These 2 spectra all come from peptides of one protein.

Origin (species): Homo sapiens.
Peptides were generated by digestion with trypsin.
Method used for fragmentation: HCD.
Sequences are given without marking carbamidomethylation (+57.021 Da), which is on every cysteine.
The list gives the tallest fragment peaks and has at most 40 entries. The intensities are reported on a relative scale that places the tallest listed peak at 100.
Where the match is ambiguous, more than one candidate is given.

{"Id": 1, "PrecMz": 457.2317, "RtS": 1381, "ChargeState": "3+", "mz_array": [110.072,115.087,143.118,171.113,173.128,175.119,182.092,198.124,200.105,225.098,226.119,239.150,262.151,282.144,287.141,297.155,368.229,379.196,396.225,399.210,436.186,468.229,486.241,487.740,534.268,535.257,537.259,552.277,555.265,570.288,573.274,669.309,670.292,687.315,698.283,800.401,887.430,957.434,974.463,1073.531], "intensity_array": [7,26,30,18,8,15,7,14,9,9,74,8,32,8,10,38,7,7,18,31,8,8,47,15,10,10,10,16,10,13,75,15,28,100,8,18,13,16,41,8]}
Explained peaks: y1+ 175.12 | y2+ 262.15 | y3+ 399.21 | y4+ 486.24 | y5+ 573.27 | y5++ 287.14 | y6+ 687.32 | y7+ 800.40 | y8+ 887.43 | y9+ 974.46 | y9++ 487.74 | y10+ 1073.53 | b2+ 226.12 | b3+ 297.16 | b4+ 396.23 | b6+ 570.29 | y4-H2O+ 468.23 | y5-H2O+ 555.27 | y6-H2O+ 669.31 | y6-NH3+ 670.29 | y9-NH3+ 957.43 | b4-NH3+ 379.20 | b6-H2O+ 552.28 | a2+ 198.12 | a4+ 368.23 | AV-CO internal 143.12 | AV internal 171.11 | QA internal 200.11 | SH internal 225.10 | imm. H 110.07
What it could be:
- PQAVSSLNSSHSR, probability 0.99

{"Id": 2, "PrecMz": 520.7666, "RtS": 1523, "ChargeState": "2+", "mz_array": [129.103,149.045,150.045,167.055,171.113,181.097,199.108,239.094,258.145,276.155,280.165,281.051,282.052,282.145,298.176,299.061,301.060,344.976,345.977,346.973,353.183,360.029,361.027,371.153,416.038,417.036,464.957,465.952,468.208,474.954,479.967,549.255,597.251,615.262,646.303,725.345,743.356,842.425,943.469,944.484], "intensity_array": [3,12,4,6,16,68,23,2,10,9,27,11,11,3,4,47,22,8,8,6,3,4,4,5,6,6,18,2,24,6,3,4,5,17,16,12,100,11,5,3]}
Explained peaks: y2+ 276.16 | y5+ 549.26 | y6+ 646.30 | y7+ 743.36 | y8+ 842.43 | y9+ 943.47 | b2+ 199.11 | b3+ 298.18 | y1-H2O+ 129.10 | y2-H2O+ 258.15 | y7-H2O+ 725.35 | b2-H2O+ 181.10 | b3-H2O+ 280.17 | a2+ 171.11 | PPS internal 282.15 | PPSA internal 353.18 | PSAD internal 371.15 | PPSAD internal 468.21 | PPSADE internal 597.25
What it could be:
- PTVPPSADEK, probability 0.99

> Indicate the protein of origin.
AF4/FMR2 family member 4 (AFF4, Q9UHB7).

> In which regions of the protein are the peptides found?
PTVPPSADEK (80-89), PQAVSSLNSSHSR (184-196).

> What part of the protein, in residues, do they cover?
2% of the protein: 23 of 1163 residues.